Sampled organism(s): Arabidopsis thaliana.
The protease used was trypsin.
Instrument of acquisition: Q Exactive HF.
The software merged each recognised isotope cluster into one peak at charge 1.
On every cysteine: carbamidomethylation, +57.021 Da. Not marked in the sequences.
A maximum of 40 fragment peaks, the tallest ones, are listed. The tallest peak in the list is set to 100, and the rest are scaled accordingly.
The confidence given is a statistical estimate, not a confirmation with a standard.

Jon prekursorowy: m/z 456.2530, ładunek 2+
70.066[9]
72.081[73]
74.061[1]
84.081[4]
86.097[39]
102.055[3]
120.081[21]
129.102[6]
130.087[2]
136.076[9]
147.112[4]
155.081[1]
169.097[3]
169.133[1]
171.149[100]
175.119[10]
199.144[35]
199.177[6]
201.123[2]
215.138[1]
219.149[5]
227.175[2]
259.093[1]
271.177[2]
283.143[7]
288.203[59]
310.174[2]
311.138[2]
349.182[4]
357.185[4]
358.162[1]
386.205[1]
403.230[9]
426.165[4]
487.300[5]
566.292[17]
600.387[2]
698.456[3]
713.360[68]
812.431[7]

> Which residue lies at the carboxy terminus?
Arginine, written R.

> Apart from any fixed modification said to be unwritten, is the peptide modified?
No reportable modification.

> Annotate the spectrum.
imm V (72.081), imm L/I (86.097), imm F (120.081), imm Y (136.076), a2+ (171.149), y1+ (175.119), b2+ (199.144), y2-NH3+ (271.177), internal FY-CO (283.143), y2+ (288.203), internal FY (311.138), y5++ (357.185), y3-NH3+ (386.205), y3+ (403.230), internal FYD (426.165), y4+ (566.292), y5+ (713.360), y6+ (812.431)

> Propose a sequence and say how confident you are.
  VVFYDIR (confidence 0.99)

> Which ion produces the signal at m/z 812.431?
That's y6+ at m/z 812.431, in other words the last 6 residues (VFYDIR), charge 1+.

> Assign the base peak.
m/z 171.149, ion a2+, the first 2 residues (VV), charge 1+, minus CO.